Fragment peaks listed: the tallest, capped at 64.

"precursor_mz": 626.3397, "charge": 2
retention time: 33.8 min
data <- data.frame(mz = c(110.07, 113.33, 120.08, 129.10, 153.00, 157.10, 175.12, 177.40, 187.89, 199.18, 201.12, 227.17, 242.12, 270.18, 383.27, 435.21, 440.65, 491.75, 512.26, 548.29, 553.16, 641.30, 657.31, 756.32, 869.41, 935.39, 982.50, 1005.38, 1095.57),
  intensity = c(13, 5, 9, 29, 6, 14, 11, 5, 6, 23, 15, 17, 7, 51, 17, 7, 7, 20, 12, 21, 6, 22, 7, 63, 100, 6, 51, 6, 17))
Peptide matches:
- GVIILDEAHER (99%)
Mods: none
Calculated mass: 1250.6619 Da
Precursor mass error: +2.4 ppm
Share of listed intensity explained: 85%
Cleavages seen: 7 of 10
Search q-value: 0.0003
Neutral mass: 1250.665 Da
Cleavage: one end was not made by the enzyme
Order not fixed by the main ion series: G1-V2, A8-E10
Peak identities:
110.07 → immonium H
129.10 → a2
157.10 → b2
175.12 → y1
199.18 → internal II-28
227.17 → internal II
270.18 → b3
383.27 → b4
435.21 → y7^2
491.75 → y8^2
512.26 → y4
548.29 → y9^2
641.30 → y5
756.32 → y6
869.41 → y7
982.50 → y8
1095.57 → y9

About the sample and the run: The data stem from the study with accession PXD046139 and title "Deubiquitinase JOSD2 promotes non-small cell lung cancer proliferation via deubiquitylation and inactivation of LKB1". The sample originates from Homo sapiens. The study asks how the deubiquitinase JOSD2 promotes non-small cell lung cancer growth, and it identifies LKB1 as a substrate whose kinase activity JOSD2 suppresses. The sample: material: cell lysate affinity pull-down. Enzyme: trypsin. Acquired on Q Exactive Plus with HCD.